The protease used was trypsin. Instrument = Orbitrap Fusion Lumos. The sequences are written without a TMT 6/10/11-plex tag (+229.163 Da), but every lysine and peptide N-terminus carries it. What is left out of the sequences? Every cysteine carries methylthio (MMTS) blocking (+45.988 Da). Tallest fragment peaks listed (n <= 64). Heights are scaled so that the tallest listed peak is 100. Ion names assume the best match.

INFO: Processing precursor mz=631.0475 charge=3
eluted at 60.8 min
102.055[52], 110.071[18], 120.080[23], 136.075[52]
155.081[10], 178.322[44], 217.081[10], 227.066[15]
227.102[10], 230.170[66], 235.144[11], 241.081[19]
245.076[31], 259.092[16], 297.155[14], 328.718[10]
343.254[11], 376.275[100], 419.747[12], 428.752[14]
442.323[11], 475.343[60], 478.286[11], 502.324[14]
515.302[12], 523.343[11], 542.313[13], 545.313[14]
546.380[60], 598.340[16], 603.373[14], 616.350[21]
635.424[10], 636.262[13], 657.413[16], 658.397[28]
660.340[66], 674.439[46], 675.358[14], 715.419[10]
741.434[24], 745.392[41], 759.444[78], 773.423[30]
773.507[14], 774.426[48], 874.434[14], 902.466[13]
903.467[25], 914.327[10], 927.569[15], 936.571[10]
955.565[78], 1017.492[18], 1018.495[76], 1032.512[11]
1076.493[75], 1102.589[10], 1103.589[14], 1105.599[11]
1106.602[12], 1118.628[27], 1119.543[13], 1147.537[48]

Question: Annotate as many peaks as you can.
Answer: [(376.275, "y1 +K"), (475.343, "y2 +V"), (546.380, "y3 +A"), (674.439, "y4 +Q"), (773.507, "y5 +V"), (936.571, "y6 +Y"), (343.254, "b1 +L"), (442.323, "b2 +V"), (658.397, "b4 +TD"), (759.444, "b5 +T"), (955.565, "b7 +PV"), (1118.628, "b8 +Y"), (657.413, "y4-NH3"), (741.434, "b5-H2O"), (927.569, "a7"), (136.075, "imm(Y)"), (230.170, "cleaved tag")]

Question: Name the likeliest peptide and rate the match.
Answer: LVTDTPVYVQAVK 99%